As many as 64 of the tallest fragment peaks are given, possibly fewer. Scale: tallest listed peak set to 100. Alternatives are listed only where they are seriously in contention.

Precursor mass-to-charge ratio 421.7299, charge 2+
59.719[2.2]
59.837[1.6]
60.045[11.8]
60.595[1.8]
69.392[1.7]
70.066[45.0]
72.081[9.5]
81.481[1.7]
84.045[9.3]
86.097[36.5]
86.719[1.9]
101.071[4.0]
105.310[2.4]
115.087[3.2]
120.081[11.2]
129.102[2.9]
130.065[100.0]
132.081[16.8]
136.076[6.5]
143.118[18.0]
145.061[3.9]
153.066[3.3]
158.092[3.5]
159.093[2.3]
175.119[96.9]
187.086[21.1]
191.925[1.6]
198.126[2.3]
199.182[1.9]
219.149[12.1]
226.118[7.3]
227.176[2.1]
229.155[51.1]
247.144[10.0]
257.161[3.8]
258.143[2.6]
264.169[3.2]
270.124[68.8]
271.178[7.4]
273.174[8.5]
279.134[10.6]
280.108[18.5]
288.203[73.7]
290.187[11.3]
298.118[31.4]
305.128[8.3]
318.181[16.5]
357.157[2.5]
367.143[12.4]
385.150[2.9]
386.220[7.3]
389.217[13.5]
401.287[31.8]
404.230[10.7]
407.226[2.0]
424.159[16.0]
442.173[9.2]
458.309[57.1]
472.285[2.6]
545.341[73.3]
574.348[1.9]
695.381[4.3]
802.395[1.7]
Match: [Gln->pyro-Glu]-QWSGLLR
Estimated confidence: very strong
Elemental formula: C39H59N11O10
Calculated mass: 841.4446 Da
Precursor mass error: +0.7 ppm
Bonds covered: 5 of 6
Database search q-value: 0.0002
From protein: Phospholipid scramblase (PSYICH_LOCUS4469, A0A9P0CQ43)
Residues: 257-263
Observed mass: 841.445 Da
Residues the ladder does not order: Q1-W2
Interpreted peaks:
mz,ion
175.12,y1
288.20,y2
401.29,y3
458.31,y4
545.34,y5
273.17,y5(2+)
298.12,b2
385.15,b3
442.17,b4
158.09,y1-NH3
271.18,y2-NH3
264.17,y5-H2O(2+)
280.11,b2-H2O
367.14,b3-H2O
424.16,b4-H2O
84.05,a1
270.12,a2
357.16,a3
145.06,SG internal
199.18,LL-CO internal
227.18,LL internal
258.14,SGL internal
60.05,S immonium
86.10,L/I immonium
101.07,Q immonium
159.09,W immonium

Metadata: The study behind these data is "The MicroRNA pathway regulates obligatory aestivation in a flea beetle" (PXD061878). Species: Psylliodes chrysocephalus. Recorded for this sample: material: whole body, adult females (pool of 4). Cleavage enzyme: trypsin. Spectra were recorded on Q Exactive using HCD fragmentation.